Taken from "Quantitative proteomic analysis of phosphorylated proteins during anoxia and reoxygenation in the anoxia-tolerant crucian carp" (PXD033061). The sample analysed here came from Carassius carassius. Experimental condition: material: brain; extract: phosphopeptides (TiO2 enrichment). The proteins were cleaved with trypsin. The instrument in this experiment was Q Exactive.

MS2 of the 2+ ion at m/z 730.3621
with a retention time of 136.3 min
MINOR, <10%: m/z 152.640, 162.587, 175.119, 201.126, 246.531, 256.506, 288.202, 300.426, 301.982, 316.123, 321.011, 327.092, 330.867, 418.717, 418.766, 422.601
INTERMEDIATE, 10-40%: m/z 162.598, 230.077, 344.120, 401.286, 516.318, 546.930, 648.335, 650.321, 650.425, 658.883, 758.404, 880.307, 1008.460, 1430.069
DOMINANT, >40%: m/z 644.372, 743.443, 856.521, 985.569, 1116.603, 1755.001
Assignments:
m/z 175.119: y1 +R
m/z 288.202: y2 +L
m/z 401.286: y3 +I
m/z 516.318: y4 +D
m/z 644.372: y5 +Q
m/z 743.443: y6 +V
m/z 856.521: y7 +L
m/z 985.569: y8 +E
m/z 1116.603: y9 +M
m/z 230.077: b2 +DN
m/z 344.120: b3 +N
m/z 327.092: b3-NH3
m/z 316.123: a3
Top candidate: DNNMELVQDILR [0.99]
Precursor error: -2.8 ppm
Intensity explained: 61%
Source protein: MAGUK p55 subfamily member 2b isoform X1 (mpp2b, A0A6P6L4Y4)
Residues: 73-84